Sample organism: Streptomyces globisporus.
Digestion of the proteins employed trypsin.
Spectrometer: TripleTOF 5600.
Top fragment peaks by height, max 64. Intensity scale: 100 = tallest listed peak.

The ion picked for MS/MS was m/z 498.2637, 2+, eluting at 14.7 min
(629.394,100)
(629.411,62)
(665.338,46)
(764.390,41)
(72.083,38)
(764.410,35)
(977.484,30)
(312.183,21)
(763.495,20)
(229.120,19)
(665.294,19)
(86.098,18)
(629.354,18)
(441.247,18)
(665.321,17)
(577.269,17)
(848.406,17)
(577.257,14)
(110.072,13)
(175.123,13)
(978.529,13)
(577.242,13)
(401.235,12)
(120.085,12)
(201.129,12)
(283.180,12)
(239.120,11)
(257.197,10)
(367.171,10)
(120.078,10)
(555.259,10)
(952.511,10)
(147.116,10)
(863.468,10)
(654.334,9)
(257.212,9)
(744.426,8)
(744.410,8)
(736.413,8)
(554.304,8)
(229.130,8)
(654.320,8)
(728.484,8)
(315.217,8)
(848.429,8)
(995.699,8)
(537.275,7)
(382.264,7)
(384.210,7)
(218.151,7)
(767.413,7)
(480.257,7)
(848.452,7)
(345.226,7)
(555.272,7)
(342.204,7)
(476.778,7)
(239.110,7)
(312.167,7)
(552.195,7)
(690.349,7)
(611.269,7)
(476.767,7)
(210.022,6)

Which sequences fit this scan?
1. DLLVQDHR: 0.95

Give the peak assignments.
* 312.18 = y2 +HR
* 555.26 = y4 +QD
* 654.33 = y5 +V
* 767.41 = y6 +L
* 384.21 = y6^2
* 229.12 = b2 +DL
* 342.20 = b3 +L
* 863.47 = y7-NH3
* 72.08 = immonium V
* 86.10 = immonium L/I
* 110.07 = immonium H

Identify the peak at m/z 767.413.
For m/z 767.413, the assignment is y6: the last 6 residues (LVQDHR), charge 1+.